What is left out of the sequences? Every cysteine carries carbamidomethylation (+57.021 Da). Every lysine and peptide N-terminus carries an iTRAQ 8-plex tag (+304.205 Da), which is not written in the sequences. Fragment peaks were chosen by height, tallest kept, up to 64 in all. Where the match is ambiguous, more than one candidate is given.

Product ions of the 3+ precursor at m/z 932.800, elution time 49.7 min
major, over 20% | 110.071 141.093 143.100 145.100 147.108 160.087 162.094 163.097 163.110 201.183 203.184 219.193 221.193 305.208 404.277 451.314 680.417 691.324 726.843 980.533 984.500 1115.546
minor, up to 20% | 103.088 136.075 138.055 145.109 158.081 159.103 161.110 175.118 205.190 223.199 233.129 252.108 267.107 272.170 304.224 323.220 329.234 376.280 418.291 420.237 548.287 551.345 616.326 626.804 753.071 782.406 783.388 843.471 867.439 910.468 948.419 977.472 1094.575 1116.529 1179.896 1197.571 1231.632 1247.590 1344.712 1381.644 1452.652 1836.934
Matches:
1. VFSCSVMHEALHNHYTQK [90%]
PTMs: only the fixed ones
Share of listed intensity explained: 42%
Bonds covered: 13 of 17
Measured neutral mass: 2795.378 Da
Peptide ends: one end was not made by the enzyme
Order not shown by the fragments: S3-V6, T16-Q17
Annotated peaks:
- 451.314: y(1)
- 680.417: y(3)
- 843.471: y(4)
- 980.533: y(5)
- 1094.575: y(6)
- 1231.632: y(7)
- 616.326: y(7)++
- 1344.712: y(8)
- 404.277: b(1)
- 551.345: b(2)
- 984.500: b(6)
- 1115.546: b(7)
- 626.804: b(8)++
- 1381.644: b(9)
- 691.324: b(9)++
- 1452.652: b(10)
- 726.843: b(10)++
- 783.388: b(11)++
- 977.472: b(14)++
- 867.439: b(5)-H2O
- 376.280: a(1)
- 110.071: imm. H
- 136.075: imm. Y
- 305.208: tag ion

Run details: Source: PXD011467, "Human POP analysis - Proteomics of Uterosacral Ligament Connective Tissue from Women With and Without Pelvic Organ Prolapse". The material is from Homo sapiens. Conditions of this sample: material: uterosacral ligament connective tissue. Protease used: trypsin. Measurements were performed with Q Exactive as the instrument.